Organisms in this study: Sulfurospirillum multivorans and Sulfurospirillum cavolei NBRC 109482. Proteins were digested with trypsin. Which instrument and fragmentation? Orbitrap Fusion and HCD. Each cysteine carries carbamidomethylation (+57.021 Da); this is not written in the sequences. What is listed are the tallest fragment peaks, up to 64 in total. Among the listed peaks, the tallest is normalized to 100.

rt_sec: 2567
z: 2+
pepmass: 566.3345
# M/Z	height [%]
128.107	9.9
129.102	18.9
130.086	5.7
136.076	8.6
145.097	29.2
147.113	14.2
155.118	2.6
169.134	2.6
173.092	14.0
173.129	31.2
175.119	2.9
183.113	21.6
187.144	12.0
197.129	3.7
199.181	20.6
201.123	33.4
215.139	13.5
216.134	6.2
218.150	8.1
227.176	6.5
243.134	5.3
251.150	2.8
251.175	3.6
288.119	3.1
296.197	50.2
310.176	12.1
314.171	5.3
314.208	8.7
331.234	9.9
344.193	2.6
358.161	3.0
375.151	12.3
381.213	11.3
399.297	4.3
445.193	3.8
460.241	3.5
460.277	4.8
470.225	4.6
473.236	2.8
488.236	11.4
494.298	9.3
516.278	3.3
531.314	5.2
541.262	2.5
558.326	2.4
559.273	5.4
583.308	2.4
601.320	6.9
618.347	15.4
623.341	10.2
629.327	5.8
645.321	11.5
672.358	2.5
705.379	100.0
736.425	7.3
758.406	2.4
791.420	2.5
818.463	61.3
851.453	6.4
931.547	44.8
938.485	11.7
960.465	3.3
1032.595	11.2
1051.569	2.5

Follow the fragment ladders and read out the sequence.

For precursor m/z 566.3345 and charge 2+: neutral mass 1130.654 Da.

In the y series, reading runs from the C-terminus and begins at water plus a proton (19.018):
y1 147.113: +128.095 = K
y2 218.150: +71.037 = A
y3 331.234: +113.084 = L/I
y4 460.277: +129.043 = E
y5 531.314: +71.037 = A
y6 618.347: +87.033 = S
y7 705.379: +87.032 = S
y8 818.463: +113.084 = L/I
y9 931.547: +113.084 = L/I
y10 1032.595: +101.048 = T
Interval from the last y ion to the full peptide (MH+): 99.07 = V

b-ion ladder, read starting at the N-terminus, from a single proton (1.007):
b2 201.123: +200.116 = maybe L/I + S, or T + V; order not shown
b3 314.208: +113.085 = L/I

Record: peptide VTLISSAEIAK, matched; mass 1130.655 Da, calculated. The mass differences alone cannot distinguish L from I.

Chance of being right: 99%
Ions assigned:
y7: 705.379
y8: 818.463
b3-H2O: 296.197
y9: 931.547
b2: 201.123
a2: 173.129
b2-H2O: 183.113
internal LI-CO: 199.181
y1-H2O: 129.102
y6: 618.347
y1: 147.113
internal TL: 215.139
internal SSAE: 375.151
internal TL-CO: 187.144
y10: 1032.595
y3: 331.234
b3: 314.208
y2: 218.150
y6-NH3: 601.320
internal LI: 227.176
y1-NH3: 130.086
internal EI: 243.134
internal AEI: 314.171
y5: 531.314
y4: 460.277
internal TL-H2O: 197.129
internal SAE: 288.119
Likely also present: TASKQELSDLEIAYK/3 at m/z 565.97, with b2 173.092, y2 310.176, y3 381.213, y4 494.298, b5 516.278, y5 623.341, b6 645.321, y6 736.425, b7 758.406, y7 851.453, y8 938.485, b9 960.465, y9 1051.569